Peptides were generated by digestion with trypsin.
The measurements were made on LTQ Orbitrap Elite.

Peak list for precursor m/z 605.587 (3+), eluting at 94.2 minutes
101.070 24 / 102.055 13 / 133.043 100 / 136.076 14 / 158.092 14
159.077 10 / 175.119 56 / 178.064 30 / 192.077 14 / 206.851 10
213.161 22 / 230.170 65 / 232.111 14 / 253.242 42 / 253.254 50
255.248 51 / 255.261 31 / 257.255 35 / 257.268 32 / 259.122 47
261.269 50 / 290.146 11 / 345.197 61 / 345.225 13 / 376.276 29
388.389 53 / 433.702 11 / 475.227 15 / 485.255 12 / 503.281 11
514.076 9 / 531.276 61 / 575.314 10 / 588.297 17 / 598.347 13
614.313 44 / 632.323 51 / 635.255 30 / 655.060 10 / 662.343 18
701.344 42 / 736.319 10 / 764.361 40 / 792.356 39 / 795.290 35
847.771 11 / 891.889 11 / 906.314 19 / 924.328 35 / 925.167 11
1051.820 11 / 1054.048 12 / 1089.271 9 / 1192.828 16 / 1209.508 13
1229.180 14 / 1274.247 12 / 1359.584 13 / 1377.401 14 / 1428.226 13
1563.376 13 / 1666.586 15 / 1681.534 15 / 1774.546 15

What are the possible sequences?
- (tmt)-DWTC(cam)VEC(cam)C(cam)QGDR, probability 99%

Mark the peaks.
101.070 Imm-Q, 102.055 Imm-E, 133.043 Imm-C(cam), 158.092 y(1)-17, 175.119 y(1), 230.170 cleaved tag, 290.146 y(2), 345.197 b(1), 475.227 y(4), 503.281 a(2), 531.276 b(2), 614.313 b(3)-18, 632.323 b(3), 635.255 y(5), 764.361 a(4), 792.356 b(4), 795.290 y(6), 906.314 y(7)-18, 924.328 y(7)

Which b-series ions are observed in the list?
b1, b2, b3 and b4.

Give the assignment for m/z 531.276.
The ion at m/z 531.276 is b(2), corresponding to the first 2 residues (DW), charge 1+.

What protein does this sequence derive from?
UPAR/Ly6 domain-containing protein (MGAL_10B032446, A0A8B6H0E9), residues 143 to 154.

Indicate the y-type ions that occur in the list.
y1, y2, y4, y5, y6 and y7.